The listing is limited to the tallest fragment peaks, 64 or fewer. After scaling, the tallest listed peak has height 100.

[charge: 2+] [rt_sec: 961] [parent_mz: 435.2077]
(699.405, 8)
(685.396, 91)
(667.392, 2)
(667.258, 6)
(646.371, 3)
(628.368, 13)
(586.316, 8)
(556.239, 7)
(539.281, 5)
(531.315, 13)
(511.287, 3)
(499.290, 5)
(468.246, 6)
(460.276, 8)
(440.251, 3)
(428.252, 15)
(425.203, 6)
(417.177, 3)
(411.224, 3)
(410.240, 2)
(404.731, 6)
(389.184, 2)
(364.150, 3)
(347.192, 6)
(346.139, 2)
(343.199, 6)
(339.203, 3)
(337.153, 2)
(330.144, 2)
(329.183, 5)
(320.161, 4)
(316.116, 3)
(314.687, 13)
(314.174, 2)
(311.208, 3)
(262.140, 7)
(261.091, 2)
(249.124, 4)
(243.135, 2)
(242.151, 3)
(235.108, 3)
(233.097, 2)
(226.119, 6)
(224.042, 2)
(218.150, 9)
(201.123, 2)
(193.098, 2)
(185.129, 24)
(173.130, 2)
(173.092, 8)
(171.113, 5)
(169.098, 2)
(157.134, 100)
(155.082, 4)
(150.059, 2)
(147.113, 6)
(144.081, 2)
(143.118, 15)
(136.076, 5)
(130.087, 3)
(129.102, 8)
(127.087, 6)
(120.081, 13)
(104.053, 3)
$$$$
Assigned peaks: 157.134 a2; 185.129 b2; 129.102 y1-18; 262.140 y2; 556.239 y4; 147.113 y1; 425.203 y3; 136.076 Y immonium; 130.087 y1-17; 104.053 M immonium; 314.174 b3
Proposed sequence: ALEMYDK, firm
Modifications: none
Monoisotopic mass: 868.4001 Da
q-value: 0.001
Taxon: Methanococcus maripaludis
Order not shown by the fragments: A1-L2
Probably mixed in: AIGPALEAK/2 at m/z 435.26, with 218.150 y2; 242.151 b3; 339.203 b4; 347.192 y3; 410.240 b5; 460.276 y4; 531.315 y5; 628.368 y6

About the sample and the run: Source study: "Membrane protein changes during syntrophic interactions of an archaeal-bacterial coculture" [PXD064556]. The study's record names Nitratidesulfovibrio vulgaris str. Hildenborough and Methanococcus maripaludis S2. Recorded for this sample: treatment: monoculture; material: whole cells; medium: CCMA medium, anaerobic, 37 °C; time: stationary phase. Cleavage enzyme: trypsin. Acquisition: HCD on Orbitrap Exploris 480.